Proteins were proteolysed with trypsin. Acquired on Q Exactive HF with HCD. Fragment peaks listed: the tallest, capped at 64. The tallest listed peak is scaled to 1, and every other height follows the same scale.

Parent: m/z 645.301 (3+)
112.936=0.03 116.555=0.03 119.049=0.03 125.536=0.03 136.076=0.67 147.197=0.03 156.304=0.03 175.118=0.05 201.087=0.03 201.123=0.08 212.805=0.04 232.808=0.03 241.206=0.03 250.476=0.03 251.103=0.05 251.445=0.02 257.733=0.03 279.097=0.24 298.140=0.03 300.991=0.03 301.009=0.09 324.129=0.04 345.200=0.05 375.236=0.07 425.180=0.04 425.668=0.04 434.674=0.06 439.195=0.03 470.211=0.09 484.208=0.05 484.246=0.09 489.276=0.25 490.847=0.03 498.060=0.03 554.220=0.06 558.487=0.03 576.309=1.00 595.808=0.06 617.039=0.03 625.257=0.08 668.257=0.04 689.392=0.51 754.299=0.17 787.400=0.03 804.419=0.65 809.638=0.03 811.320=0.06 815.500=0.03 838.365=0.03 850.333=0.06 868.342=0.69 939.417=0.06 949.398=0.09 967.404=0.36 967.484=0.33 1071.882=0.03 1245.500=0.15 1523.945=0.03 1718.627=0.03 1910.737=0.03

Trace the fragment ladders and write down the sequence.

The uncharged mass of the precursor at m/z 645.301 (3+) is 1932.881 Da.

y ions: C-terminus first, starting mass water plus a proton (19.018):
y1 175.118: +156.100 = R
y ion 375.236: +200.118 = a mass that would fit L/I + S, or T + V
y ion 489.276: +114.040 = N
y ion 576.309: +87.033 = S
y ion 689.392: +113.083 = L/I
y ion 804.419: +115.027 = D
y ion 967.484: +163.065 = Y
What remains between the final y ion and the whole peptide (MH+)? 966.40 = an unread stretch

The b ladder begins at 1.007 (a proton) and is read from the N-terminus:
b ion 324.129: +323.122 = a mass that would fit H + W
b ion 425.180: +101.051 = T
b ion 554.220: +129.040 = E
b ion 625.257: +71.037 = A
b ion 754.299: +129.042 = E
b ion 811.320: +57.021 = G
b ion 868.342: +57.022 = G
b ion 967.404: +99.062 = V
b ion 1245.500: +278.096 = a mass that would fit D + Y, or F + M

Sequence with mass gaps: <323.122>TEAEGGVYDLSN<200.118>R. L = Leu or Ile.

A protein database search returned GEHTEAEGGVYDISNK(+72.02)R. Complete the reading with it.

323.122: GEH, 323.123 by calculation
200.118: K(+72.02), 200.116 by calculation
Whole peptide: calculated 1932.881 Da, measured 1932.881.

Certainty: highly likely
Assignments: imm. Y (136.076), y1 (175.118), int. EA (201.087), int. IS (201.123), int. YD-CO (251.103), int. YD (279.097), b3 (324.129), y5++ (345.200), y2 (375.236), b4 (425.180), b9-H2O++ (425.668), b9++ (434.674), int. HTEA (439.195), b10++ (484.208), y7++ (484.246), y3 (489.276), b5 (554.220), y4 (576.309), b6 (625.257), y5 (689.392), b7 (754.299), y6-NH3 (787.400), y6 (804.419), b8 (811.320), b9-H2O (850.333), b9 (868.342), a10 (939.417), b10-H2O (949.398), b10 (967.404), y7 (967.484), b12 (1245.500)